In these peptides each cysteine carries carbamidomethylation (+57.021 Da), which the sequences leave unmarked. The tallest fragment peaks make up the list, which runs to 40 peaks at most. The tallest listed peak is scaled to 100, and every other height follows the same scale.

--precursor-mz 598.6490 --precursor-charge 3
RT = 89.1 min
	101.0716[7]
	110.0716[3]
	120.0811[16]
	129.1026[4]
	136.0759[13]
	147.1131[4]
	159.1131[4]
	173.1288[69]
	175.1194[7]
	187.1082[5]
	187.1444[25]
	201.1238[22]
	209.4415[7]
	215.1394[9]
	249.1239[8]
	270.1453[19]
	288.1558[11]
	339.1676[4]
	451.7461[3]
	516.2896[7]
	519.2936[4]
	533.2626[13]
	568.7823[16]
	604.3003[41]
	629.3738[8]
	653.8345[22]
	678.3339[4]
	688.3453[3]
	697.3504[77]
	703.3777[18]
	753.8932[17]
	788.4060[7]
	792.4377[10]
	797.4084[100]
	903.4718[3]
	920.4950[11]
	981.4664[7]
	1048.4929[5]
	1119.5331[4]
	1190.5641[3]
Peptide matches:
- SISISVAAGSSRAGGFGGGR - highly likely
Modified residues: none
Elemental formula: C74H124N26O26
Calculated mass: 1792.9180 Da
Precursor error: +4.0 ppm
Explained intensity: 75%
Source protein: Keratin, type II cytoskeletal 2 oral (KRT76, Q01546)
Protein positions: 66-85
Species: Homo sapiens
Interpreted peaks: Imm-F (120.0811), internal SV-CO (159.1131), a2 (173.1288), y1 (175.1194), internal SV (187.1082), b2 (201.1238), b3-H2O (270.1453), b3 (288.1558), y12^2+ (533.2626), y13^2+ (568.7823), y14^2+ (604.3003), y15^2+ (653.8345), y8 (678.3339), y16-H2O^2+ (688.3453), y16^2+ (697.3504), y17^2+ (753.8932), y18-H2O^2+ (788.4060), y18^2+ (797.4084), y12-NH3 (1048.4929), y13-NH3 (1119.5331), y14-NH3 (1190.5641)

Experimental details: The sample comes from Homo sapiens. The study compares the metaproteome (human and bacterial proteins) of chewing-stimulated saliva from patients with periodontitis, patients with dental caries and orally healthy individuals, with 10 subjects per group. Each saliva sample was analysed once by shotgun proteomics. Sample details: material: stimulated saliva; extract: LysC and trypsin digest; method: nano-LC C18 reversed phase, Q Exactive HF, top12 DDA HCD. The digesting enzyme was trypsin. Fragmentation mode: HCD.